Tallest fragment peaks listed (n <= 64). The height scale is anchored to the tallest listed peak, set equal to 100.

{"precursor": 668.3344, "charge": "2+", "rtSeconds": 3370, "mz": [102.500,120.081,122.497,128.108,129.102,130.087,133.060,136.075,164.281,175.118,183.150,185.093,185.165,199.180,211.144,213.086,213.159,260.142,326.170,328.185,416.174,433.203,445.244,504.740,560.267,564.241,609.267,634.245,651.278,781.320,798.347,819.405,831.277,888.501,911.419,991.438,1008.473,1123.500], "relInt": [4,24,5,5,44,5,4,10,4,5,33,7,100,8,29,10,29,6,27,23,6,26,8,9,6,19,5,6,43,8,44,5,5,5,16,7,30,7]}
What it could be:
  LVDPLFSMKDGN (0.99)
Theoretical neutral mass: 1334.6540 Da | Error: +0.2 ppm | Matched intensity: 82% | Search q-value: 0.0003 | Protein match: Glucosamine-6-phosphate deaminase 2 (GNPDA2, Q8TDQ7) | Position in protein: 265-276 | Order not fixed by the main ion series: L1-V2, K9-G11
Annotated peaks: 185.165 is a2, 798.347 is y7, 651.278 is y6, 183.150 is int PL-CO, 1008.473 is y9, 211.144 is int PL, 213.159 is b2, 326.170 is int DPL, 433.203 is y4, 120.081 is imm. F, 328.185 is b3, 564.241 is y5, 911.419 is y8, 213.086 is int DP, 504.740 is y9²⁺, 781.320 is y7-NH3, 445.244 is int PLFS, 185.093 is int DP-CO, 1123.500 is y10, 991.438 is y9-NH3, 260.142 is int MK, 416.174 is y4-NH3, 634.245 is y6-NH3, 133.060 is y1

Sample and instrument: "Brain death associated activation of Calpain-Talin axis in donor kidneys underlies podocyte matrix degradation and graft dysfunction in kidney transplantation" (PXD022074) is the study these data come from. Derived from Homo sapiens. Recorded for this sample: run type: fraction series; material: kidney cortex biopsy, pooled; fraction: gel slice 18. The digest was prepared with trypsin. Measurements were performed with Q Exactive HF as the instrument.